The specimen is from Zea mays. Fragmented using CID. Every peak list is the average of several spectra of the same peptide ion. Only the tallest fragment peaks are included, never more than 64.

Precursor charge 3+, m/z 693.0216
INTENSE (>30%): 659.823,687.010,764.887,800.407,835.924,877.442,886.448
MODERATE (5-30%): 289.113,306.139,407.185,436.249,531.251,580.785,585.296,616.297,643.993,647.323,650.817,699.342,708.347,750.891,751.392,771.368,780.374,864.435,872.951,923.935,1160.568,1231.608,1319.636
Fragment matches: y2 at 306.139 | y3 at 407.185 | b9^2 at 531.251 | b10^2 at 580.785 | b11^2 at 616.297 | b12-H2O^2 at 650.817 | b12^2 at 659.823 | p-H2O^3 at 687.010 | b13-H2O^2 at 699.342 | b13^2 at 708.347 | b14^2 at 764.887 | b15^2 at 800.407 | b16^2 at 835.924 | b17-H2O^2 at 877.442 | b17^2 at 886.448 | y17-H2O^2 at 923.935 | b10 at 1160.568 | b11 at 1231.608
Suggested sequence: LVWSSDHHVVASPIAATWT
Assignment confidence: 99%
Mods: none
Formula: C96H141N25O27
Matched intensity: 79%
Stretches of unproven order: L1-V9, W18-T19